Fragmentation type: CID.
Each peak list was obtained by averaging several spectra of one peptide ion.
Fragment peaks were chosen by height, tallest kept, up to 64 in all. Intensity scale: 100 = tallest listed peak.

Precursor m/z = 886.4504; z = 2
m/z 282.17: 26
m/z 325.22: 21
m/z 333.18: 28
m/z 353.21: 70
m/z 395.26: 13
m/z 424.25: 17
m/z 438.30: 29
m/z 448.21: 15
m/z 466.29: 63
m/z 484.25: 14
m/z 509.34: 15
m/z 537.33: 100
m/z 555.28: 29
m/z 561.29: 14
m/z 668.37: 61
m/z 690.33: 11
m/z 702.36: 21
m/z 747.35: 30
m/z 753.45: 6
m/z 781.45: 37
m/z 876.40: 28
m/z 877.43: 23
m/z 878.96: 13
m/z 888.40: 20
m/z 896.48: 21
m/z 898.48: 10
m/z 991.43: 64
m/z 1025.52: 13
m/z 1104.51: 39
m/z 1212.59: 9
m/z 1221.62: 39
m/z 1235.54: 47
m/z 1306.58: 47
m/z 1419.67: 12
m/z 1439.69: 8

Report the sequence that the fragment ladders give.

Precursor: m/z 886.4504; charge: 2+; neutral mass: 1770.886 Da.

y ladder, read from the C-terminal end, beginning with water plus a proton (19.018):
y2 333.18: +314.16 = perhaps K + W (order unknown)
y3 448.21: +115.03 = D
y4 561.29: +113.08 = L/I
y5 690.33: +129.04 = E
y6 747.35: +57.02 = G
y7 876.40: +129.05 = E
y8 991.43: +115.03 = D
y9 1104.51: +113.08 = L/I
y10 1235.54: +131.03 = M
y11 1306.58: +71.04 = A
y12 1419.67: +113.09 = L/I
What remains between the final y ion and the whole peptide (MH+)? 352.22 = a gap, left open

Start at 1.007 (a proton) and follow the b series from the N-terminus:
b? 282.17: +281.16 = a gap, left open
b? 353.21: +71.04 = A
b? 466.29: +113.08 = L/I
b? 537.33: +71.04 = A
b? 668.37: +131.04 = M
b? 781.45: +113.08 = L/I
b? 896.48: +115.03 = D
b? 1025.52: +129.04 = E
b? 1439.69: +414.17 = a gap, left open
Gap between the last b ion and the whole peptide (MH+, less water): 314.19 = perhaps K + W (order unknown)

What the steps support is (281.16 Da)ALAMLDEGELD(314.16 Da); they leave the rest open. Each L may be isoleucine.

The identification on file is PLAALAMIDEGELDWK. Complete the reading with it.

- PLA: calculated 281.174, observed 281.16
- WK: calculated 314.174, observed 314.16
Peptide mass: 1770.886 Da (calculated).

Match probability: 99%
Peak labels: b3 282.17, a4 325.22, y2 333.18, b4 353.21, a5 438.30, y3 448.21, b5 466.29, a6 509.34, b6 537.33, y4 561.29, b7 668.37, y5 690.33, y6 747.35, a8 753.45, b8 781.45, y7 876.40, precursor-H2O++ 877.43, b9 896.48, y8 991.43, b10 1025.52, y9 1104.51, y10 1235.54, y11 1306.58, y12 1419.67, b14 1439.69